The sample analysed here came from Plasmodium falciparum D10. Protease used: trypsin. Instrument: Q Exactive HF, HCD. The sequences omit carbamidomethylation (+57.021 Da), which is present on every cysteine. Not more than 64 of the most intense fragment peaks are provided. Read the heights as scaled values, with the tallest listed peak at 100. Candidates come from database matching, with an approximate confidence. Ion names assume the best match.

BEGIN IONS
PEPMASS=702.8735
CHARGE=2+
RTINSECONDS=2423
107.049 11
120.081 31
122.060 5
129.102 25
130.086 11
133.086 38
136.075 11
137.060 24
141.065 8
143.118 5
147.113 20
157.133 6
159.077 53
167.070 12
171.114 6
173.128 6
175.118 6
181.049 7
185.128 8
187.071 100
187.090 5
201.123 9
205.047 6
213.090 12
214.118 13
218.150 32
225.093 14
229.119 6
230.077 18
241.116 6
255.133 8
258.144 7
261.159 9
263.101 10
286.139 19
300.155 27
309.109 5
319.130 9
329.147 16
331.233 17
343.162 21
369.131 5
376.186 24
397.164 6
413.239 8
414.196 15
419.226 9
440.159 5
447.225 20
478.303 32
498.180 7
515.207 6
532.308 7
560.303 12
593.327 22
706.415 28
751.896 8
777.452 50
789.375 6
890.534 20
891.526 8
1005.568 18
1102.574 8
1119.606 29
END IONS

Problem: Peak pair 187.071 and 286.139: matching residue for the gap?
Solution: Peak-to-peak difference 99.068; matches valine (V), residue mass 99.068.

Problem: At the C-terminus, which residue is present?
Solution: Lysine (K)

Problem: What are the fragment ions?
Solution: 147.113 (y(1) +K); 218.150 (y(2) +A); 331.233 (y(3) +L); 478.303 (y(4) +F); 593.327 (y(5) +D); 706.415 (y(6) +L); 777.452 (y(7) +A); 890.534 (y(8) +L); 1005.568 (y(9) +D); 1119.606 (y(10) +N); 560.303 (y(10)++); 187.071 (b(2) +DA); 286.139 (b(3) +V); 515.207 (b(5) +ND); 129.102 (y(1)-H2O); 130.086 (y(1)-NH3); 201.123 (y(2)-NH3); 1102.574 (y(10)-NH3); 498.180 (b(5)-NH3); 159.077 (a(2)); 258.144 (a(3)); 143.118 (internal AV-CO); 157.133 (internal LA-CO); 171.114 (internal AV); 185.128 (internal LA); 214.118 (internal VN); 229.119 (internal DL); 230.077 (internal ND); 261.159 (internal FL); 263.101 (internal DF); 300.155 (internal DLA); 329.147 (internal VND); 343.162 (internal NDL); 376.186 (internal LDF); 413.239 (internal DLAL); 414.196 (internal NDLA); 447.225 (internal ALDF); 120.081 (F immonium)

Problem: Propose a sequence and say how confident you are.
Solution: DAVNDLALDFLAK
Confidence: near certain, 99%

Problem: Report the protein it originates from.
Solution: T-complex protein 1 subunit delta (PF3D7_1357800, C0H5I7), residues 299 to 311.

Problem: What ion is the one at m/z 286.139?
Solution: The peak at m/z 286.139 is the ion b(3), which here means the first 3 residues (DAV), charge 1+.